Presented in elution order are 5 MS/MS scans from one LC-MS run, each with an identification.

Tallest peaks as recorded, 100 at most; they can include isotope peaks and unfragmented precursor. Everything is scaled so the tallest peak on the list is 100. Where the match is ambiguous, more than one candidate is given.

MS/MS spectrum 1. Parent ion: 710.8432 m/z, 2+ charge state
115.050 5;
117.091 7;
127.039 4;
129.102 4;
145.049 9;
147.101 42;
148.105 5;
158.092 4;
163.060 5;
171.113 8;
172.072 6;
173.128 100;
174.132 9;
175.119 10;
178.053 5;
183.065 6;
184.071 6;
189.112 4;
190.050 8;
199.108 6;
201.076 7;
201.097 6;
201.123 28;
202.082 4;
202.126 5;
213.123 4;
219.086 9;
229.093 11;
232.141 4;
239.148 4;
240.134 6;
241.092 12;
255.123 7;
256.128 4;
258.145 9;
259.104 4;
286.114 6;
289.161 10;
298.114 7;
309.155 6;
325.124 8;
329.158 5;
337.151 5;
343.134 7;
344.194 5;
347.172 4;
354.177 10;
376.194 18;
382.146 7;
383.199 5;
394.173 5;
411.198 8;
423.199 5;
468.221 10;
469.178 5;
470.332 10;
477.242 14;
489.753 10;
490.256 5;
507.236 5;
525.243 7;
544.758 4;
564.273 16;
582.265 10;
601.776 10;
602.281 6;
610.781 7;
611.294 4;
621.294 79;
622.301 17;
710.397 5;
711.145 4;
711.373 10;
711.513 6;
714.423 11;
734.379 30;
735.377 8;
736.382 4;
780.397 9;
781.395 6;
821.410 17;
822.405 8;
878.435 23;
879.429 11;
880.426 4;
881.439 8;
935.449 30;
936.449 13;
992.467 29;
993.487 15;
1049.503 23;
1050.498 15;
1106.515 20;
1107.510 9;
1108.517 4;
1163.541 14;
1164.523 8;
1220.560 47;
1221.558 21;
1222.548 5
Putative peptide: SLGGGGGGGSLGSTSGGR (high, 99%)
Precursor error: +1.1 ppm | Share of listed intensity explained: 65% | Source protein: Uncharacterized protein (CHLRE_15g640000v5, A0A2K3CWN0) | Protein's organism: Chlamydomonas reinhardtii
Ion assignments: 115.050 [int(GG)]; 158.092 [y(1)-NH3]; 171.113 [int(LG)]; 172.072 [int(GGG)]; 173.128 [a(2)]; 174.132 [a(2) isotope]; 175.119 [y(1)]; 184.071 [int(GGS-H2O)]; 201.123 [b(2)]; 202.082 [int(GGS)]; 202.126 [b(2) isotope]; 229.093 [int(GGGG)]; 232.141 [y(2)]; 240.134 [b(3)-H2O]; 258.145 [b(3)]; 259.104 [int(GGGS)]; 289.161 [y(3)]; 354.177 [b(5)-H2O]; 376.194 [y(4)]; 411.198 [b(6)-H2O]; 468.221 [b(7)-H2O]; 477.242 [y(5)]; 544.758 [y(14)-H2O^2]; 564.273 [y(6)]; 601.776 [y(16)-H2O^2]; 602.281 [y(16)-H2O^2 isotope]; 610.781 [y(16)^2]; 621.294 [y(7)]; 622.301 [y(7) isotope]; 734.379 [y(8)]; 735.377 [y(8) isotope]; 736.382 [y(8) 2nd isotope]; 821.410 [y(9)]; 878.435 [y(10)]; 935.449 [y(11)]; 936.449 [y(11) isotope]; 992.467 [y(12)]; 1049.503 [y(13)]; 1050.498 [y(13) isotope]; 1106.515 [y(14)]; 1107.510 [y(14) isotope]; 1108.517 [y(14) 2nd isotope]; 1163.541 [y(15)]; 1220.560 [y(16)]; 1221.558 [y(16) isotope]

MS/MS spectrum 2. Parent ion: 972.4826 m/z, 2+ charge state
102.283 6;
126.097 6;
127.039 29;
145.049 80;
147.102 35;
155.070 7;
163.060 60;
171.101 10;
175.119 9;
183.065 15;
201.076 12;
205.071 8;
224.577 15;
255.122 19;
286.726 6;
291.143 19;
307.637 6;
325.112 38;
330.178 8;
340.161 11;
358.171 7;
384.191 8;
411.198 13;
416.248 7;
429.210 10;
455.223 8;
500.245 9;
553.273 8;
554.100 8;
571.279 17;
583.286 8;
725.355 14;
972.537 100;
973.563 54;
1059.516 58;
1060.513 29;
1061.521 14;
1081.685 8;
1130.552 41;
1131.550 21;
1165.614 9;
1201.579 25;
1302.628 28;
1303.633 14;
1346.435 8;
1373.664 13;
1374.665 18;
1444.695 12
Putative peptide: GSAAAAAAATAAPANTGASASQR (fairly high, 90%)
Precursor error: +2.6 ppm | Share of listed intensity explained: 39% | Source protein: Uncharacterized protein (CHLRE_04g215250v5, A0A2K3DTS5) | Protein's organism: Chlamydomonas reinhardtii
Ion assignments: 175.119 [y(1)]; 330.178 [a(5)]; 340.161 [b(5)-H2O]; 358.171 [b(5)]; 411.198 [b(6)-H2O]; 429.210 [b(6)]; 500.245 [b(7)]; 553.273 [b(8)-H2O]; 571.279 [b(8)]; 725.355 [b(10)-H2O]; 1059.516 [y(11)]; 1060.513 [y(11) isotope]; 1061.521 [y(11) 2nd isotope]; 1130.552 [y(12)]; 1131.550 [y(12) isotope]; 1201.579 [y(13)]; 1302.628 [y(14)]; 1303.633 [y(14) isotope]; 1373.664 [y(15)]; 1374.665 [y(15) isotope]; 1444.695 [y(16)]

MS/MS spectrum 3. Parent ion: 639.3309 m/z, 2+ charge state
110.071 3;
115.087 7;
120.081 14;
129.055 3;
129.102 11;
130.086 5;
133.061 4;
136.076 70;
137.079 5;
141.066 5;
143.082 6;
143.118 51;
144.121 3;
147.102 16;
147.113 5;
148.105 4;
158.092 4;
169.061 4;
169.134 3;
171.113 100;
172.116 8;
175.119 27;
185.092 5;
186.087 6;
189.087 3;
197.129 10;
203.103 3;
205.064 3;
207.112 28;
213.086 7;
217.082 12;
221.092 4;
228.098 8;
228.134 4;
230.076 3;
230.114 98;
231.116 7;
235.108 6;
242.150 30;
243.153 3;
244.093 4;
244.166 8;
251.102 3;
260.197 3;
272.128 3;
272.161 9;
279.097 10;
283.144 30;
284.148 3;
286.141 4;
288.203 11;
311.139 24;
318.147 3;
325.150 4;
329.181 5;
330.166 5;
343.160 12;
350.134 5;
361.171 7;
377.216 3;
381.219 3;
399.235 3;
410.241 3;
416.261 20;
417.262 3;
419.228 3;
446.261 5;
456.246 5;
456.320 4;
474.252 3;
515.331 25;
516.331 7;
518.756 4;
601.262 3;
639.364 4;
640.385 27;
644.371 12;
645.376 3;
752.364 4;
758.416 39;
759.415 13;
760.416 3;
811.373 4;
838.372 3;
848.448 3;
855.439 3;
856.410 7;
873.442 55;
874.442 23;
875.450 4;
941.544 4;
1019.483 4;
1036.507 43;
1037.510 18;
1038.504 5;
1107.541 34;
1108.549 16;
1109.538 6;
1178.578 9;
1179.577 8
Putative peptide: VAAYDNEVQLR (high, 99%)
Precursor error: +4.8 ppm | Share of listed intensity explained: 63%
Ion assignments: 115.087 [int(AA-CO)]; 136.076 [Imm-Y]; 137.079 [Imm-Y isotope]; 143.082 [int(AA)]; 143.118 [a(2)]; 144.121 [a(2) isotope]; 158.092 [y(1)-NH3]; 171.113 [b(2)]; 172.116 [b(2) isotope]; 175.119 [y(1)]; 207.112 [int(AY-CO)]; 228.134 [int(VQ)]; 230.076 [int(DN)]; 235.108 [int(AY)]; 242.150 [b(3)]; 243.153 [b(3) isotope]; 244.093 [int(NE)]; 251.102 [int(YD-CO)]; 279.097 [int(YD)]; 288.203 [y(2)]; 325.150 [int(NEV-H2O)]; 343.160 [int(NEV)]; 350.134 [int(AYD)]; 399.235 [y(3)-NH3]; 416.261 [y(3)]; 417.262 [y(3) isotope]; 515.331 [y(4)]; 516.331 [y(4) isotope]; 518.756 [y(8)^2]; 644.371 [y(5)]; 645.376 [y(5) isotope]; 758.416 [y(6)]; 759.415 [y(6) isotope]; 760.416 [y(6) 2nd isotope]; 855.439 [y(7)-H2O]; 856.410 [y(7)-NH3]; 873.442 [y(7)]; 874.442 [y(7) isotope]; 875.450 [y(7) 2nd isotope]; 1019.483 [y(8)-NH3]; 1036.507 [y(8)]; 1037.510 [y(8) isotope]; 1107.541 [y(9)]; 1108.549 [y(9) isotope]; 1178.578 [y(10)]; 1179.577 [y(10) isotope]

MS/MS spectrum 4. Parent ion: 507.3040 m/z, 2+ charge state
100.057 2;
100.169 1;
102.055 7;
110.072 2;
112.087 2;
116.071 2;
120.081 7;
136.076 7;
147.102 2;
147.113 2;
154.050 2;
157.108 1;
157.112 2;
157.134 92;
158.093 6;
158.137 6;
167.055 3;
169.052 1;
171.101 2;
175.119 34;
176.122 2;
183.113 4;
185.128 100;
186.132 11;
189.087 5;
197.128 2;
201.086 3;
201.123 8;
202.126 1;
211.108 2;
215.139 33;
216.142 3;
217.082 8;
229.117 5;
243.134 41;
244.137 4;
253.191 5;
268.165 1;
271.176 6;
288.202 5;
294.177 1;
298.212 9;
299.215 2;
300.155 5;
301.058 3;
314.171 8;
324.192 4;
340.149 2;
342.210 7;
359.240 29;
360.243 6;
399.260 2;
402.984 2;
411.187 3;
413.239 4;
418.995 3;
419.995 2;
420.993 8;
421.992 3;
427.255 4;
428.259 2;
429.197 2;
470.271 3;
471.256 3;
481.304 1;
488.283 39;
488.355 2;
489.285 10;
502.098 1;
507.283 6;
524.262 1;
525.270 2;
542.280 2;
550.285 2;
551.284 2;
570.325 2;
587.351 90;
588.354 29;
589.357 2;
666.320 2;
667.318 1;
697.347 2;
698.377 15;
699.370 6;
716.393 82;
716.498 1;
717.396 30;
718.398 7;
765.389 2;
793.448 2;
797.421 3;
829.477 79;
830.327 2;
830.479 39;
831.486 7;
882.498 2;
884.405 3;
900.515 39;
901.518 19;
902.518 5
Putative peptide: LALEVEALR (high, 99%)
Precursor error: +1.7 ppm | Share of listed intensity explained: 89% | Source protein: Flagellar associated protein (CHLRE_05g245701v5, A0A2K3DS96) | Protein's organism: Chlamydomonas reinhardtii
Ion assignments: 102.055 [Imm-E]; 112.087 [Imm-R-NH3]; 157.108 [y(1)-H2O]; 157.134 [a(2)]; 158.093 [y(1)-NH3]; 158.137 [a(2) isotope]; 175.119 [y(1)]; 176.122 [y(1) isotope]; 185.128 [b(2)]; 186.132 [b(2) isotope]; 201.086 [int(EA)]; 201.123 [int(EV-CO)]; 202.126 [int(EV-CO) isotope]; 211.108 [int(EV-H2O)]; 215.139 [int(LE-CO)]; 216.142 [int(LE-CO) isotope]; 229.117 [int(EV)]; 243.134 [int(LE)]; 244.137 [int(LE) isotope]; 271.176 [y(2)-NH3]; 288.202 [y(2)]; 294.177 [y(5)^2]; 298.212 [b(3)]; 299.215 [b(3) isotope]; 300.155 [int(VEA)]; 314.171 [int(ALE)]; 342.210 [y(3)-NH3]; 359.240 [y(3)]; 360.243 [y(3) isotope]; 399.260 [a(4)]; 413.239 [int(ALEV)]; 427.255 [b(4)]; 428.259 [b(4) isotope]; 429.197 [int(EVEA)]; 470.271 [y(4)-H2O]; 471.256 [y(4)-NH3]; 488.283 [y(4)]; 489.285 [y(4) isotope]; 570.325 [y(5)-NH3]; 587.351 [y(5)]; 588.354 [y(5) isotope]; 589.357 [y(5) 2nd isotope]; 698.377 [y(6)-H2O]; 699.370 [y(6)-NH3]; 716.393 [y(6)]; 717.396 [y(6) isotope]; 718.398 [y(6) 2nd isotope]; 829.477 [y(7)]; 830.479 [y(7) isotope]; 831.486 [y(7) 2nd isotope]; 882.498 [y(8)-H2O]; 900.515 [y(8)]; 901.518 [y(8) isotope]; 902.518 [y(8) 2nd isotope]

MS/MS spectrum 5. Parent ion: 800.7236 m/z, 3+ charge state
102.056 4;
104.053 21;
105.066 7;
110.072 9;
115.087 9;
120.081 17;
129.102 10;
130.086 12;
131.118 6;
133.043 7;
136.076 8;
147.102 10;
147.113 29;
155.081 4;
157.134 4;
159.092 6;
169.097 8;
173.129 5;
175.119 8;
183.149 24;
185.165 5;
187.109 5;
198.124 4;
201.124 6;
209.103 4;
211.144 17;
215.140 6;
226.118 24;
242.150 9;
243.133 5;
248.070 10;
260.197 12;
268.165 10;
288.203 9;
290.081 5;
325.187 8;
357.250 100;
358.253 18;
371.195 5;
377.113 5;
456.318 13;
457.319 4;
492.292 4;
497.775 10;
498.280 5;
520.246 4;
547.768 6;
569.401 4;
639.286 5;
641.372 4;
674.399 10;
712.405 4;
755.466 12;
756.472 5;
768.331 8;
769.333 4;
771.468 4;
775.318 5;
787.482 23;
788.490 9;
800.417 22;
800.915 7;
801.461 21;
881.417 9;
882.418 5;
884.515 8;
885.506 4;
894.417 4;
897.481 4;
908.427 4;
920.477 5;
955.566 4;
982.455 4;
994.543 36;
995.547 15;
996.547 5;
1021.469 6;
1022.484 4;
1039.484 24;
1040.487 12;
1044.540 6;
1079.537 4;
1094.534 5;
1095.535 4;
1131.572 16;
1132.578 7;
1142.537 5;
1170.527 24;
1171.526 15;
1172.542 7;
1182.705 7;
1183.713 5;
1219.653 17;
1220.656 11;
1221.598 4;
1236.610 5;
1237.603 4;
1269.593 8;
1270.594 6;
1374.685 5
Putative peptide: FEGPHAEITGMVSC(cam)EGELVPLK (high, 99%)
Precursor error: -0.5 ppm | Share of listed intensity explained: 56% | Source protein: AAA+ ATPase domain-containing protein (CHLRE_16g685450v5, A0A2K3CUR8) | Protein's organism: Chlamydomonas reinhardtii
Ion assignments: 102.056 [Imm-E]; 104.053 [Imm-M]; 110.072 [Imm-H]; 120.081 [Imm-F]; 129.102 [y(1)-H2O]; 130.086 [y(1)-NH3]; 133.043 [Imm-C(cam)]; 147.113 [y(1)]; 155.081 [int(GP)]; 169.097 [int(VS-H2O)]; 183.149 [int(PL-CO)]; 187.109 [int(VS)]; 209.103 [int(HA)]; 211.144 [int(PL)]; 215.140 [int(IT)]; 243.133 [int(EI)]; 248.070 [int(SC(cam))]; 260.197 [y(2)]; 290.081 [int(C(cam)E)]; 357.250 [y(3)]; 358.253 [y(3) isotope]; 377.113 [int(SC(cam)E)]; 456.318 [y(4)]; 457.319 [y(4) isotope]; 520.246 [b(10)^2]; 569.401 [y(5)]; 639.286 [b(6)]; 755.466 [y(7)]; 756.472 [y(7) isotope]; 768.331 [b(7)]; 769.333 [b(7) isotope]; 881.417 [b(8)]; 882.418 [b(8) isotope]; 884.515 [y(8)]; 982.455 [b(9)]; 1021.469 [b(10)-H2O]; 1039.484 [b(10)]; 1040.487 [b(10) isotope]; 1044.540 [y(9)]; 1131.572 [y(10)]; 1132.578 [y(10) isotope]; 1142.537 [a(11)]; 1170.527 [b(11)]; 1171.526 [b(11) isotope]; 1269.593 [b(12)]; 1270.594 [b(12) isotope]

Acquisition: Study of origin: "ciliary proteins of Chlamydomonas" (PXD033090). The biological source of the sample is Chlamydomonas reinhardtii. Recorded for this sample: strain: 21gr (CC-1690, mt+); genotype: wild type; material: cilia. The digestion used trypsin. The measurements used Q Exactive HF as the mass spectrometer and HCD for fragmentation.